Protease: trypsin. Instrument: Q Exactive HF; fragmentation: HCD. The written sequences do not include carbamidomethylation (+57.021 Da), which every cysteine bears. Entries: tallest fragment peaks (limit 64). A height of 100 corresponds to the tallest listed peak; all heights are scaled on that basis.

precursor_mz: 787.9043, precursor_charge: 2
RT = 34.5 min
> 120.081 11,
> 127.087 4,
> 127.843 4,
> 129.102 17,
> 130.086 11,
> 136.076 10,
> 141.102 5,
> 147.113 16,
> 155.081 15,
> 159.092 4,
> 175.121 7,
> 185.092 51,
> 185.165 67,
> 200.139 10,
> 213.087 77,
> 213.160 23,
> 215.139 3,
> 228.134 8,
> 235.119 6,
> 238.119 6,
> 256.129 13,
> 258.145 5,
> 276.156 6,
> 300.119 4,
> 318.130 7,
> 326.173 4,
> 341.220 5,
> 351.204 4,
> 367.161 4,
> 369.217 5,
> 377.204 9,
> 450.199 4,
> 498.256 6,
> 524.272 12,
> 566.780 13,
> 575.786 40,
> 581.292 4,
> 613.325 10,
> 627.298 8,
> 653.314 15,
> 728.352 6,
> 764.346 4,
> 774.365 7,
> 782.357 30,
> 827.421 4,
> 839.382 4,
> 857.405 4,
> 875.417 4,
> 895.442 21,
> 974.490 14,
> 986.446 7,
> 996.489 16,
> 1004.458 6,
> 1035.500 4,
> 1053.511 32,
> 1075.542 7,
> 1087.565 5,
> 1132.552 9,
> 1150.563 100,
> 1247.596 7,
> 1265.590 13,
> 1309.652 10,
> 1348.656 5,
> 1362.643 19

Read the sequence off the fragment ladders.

The precursor sits at m/z 787.9043 with charge 2+, so the neutral mass is 1573.794 Da.

y series read C-terminus first; origin at water plus a proton (19.018):
y1 147.113: +128.095 = K
y2 276.156: +129.043 = E
y3 377.204: +101.048 = T
y4 524.272: +147.068 = F
y5 653.314: +129.042 = E
y6 782.357: +129.043 = E
y7 895.442: +113.085 = L/I
y8 996.489: +101.047 = T
y9 1053.511: +57.022 = G
y10 1150.563: +97.052 = P
y11 1265.590: +115.027 = D
y12 1362.643: +97.053 = P
The whole peptide (MH+) lies 212.16 above the last y ion, matching possibly L/I + V (order not shown)

From these steps alone: [gap 212.16]PDPGTLEEFTEK. Read L as L or I.

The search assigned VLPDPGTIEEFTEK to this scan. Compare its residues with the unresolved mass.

- VL: calculated 212.152, observed 212.16
The whole peptide comes to 1573.788 Da, against 1573.794 measured.

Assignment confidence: near certain, 99%
Peaks accounted for: 120.081 F immonium, 127.087 internal PG-CO, 129.102 y1-H2O, 130.086 y1-NH3, 147.113 y1, 155.081 internal PG, 185.092 internal PD-CO, 185.165 a2, 213.087 internal PD, 213.160 b2, 215.139 internal TI, 238.119 internal PGT-H2O, 256.129 internal PGT, 258.145 y2-H2O, 276.156 y2, 326.173 internal LPD, 367.161 internal PDPG, 369.217 internal PGTI, 377.204 y3, 498.256 internal PGTIE, 524.272 y4, 566.780 y10-H2O^2+, 575.786 y10^2+, 581.292 internal PDPGTI, 627.298 internal PGTIEE, 653.314 y5, 764.346 y6-H2O, 782.357 y6, 895.442 y7, 996.489 y8, 1035.500 y9-H2O, 1053.511 y9, 1132.552 y10-H2O, 1150.563 y10, 1265.590 y11, 1362.643 y12